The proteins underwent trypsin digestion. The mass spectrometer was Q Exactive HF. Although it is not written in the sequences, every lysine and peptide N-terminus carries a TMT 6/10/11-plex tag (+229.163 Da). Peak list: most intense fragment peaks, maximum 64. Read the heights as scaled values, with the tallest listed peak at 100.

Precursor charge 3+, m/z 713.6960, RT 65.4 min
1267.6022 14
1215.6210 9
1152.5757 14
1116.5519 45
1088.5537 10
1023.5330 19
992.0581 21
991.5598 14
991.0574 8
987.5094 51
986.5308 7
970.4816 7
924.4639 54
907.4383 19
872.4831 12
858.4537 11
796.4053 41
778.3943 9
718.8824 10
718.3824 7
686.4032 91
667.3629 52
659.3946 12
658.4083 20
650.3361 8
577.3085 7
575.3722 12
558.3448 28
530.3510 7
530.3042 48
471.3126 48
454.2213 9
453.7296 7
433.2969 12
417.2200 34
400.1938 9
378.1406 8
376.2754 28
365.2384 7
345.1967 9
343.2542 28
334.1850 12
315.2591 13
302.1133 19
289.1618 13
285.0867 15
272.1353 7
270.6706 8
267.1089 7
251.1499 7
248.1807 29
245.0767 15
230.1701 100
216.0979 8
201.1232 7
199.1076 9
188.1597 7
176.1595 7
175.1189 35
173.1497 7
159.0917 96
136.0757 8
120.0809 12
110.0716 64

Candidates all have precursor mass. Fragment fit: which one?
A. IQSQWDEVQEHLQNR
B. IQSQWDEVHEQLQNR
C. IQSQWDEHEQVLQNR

Option A. Matched b and y fragment ions: 19 for A, 16 for B and 14 for C.

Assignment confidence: confident, 99%
Marked peaks:
175.1189 → y1+
289.1618 → y2+
417.2200 → y3+
530.3042 → y4+
667.3629 → y5+
334.1850 → y5++
796.4053 → y6+
924.4639 → y7+
1023.5330 → y8+
1152.5757 → y9+
1267.6022 → y10+
343.2542 → b1+
471.3126 → b2+
558.3448 → b3+
686.4032 → b4+
872.4831 → b5+
987.5094 → b6+
1116.5519 → b7+
1215.6210 → b8+
272.1353 → y2-NH3+
400.1938 → y3-NH3+
650.3361 → y5-NH3+
778.3943 → y6-H2O+
907.4383 → y7-NH3+
453.7296 → y7-H2O++
454.2213 → y7-NH3++
970.4816 → b6-NH3+
315.2591 → a1+
530.3510 → a3+
658.4083 → a4+
1088.5537 → a7+
216.0979 → internal QS
245.0767 → internal DE
251.1499 → internal HL
267.1089 → internal EH
302.1133 → internal WD
110.0716 → immonium H
159.0917 → immonium W
230.1701 → whole tag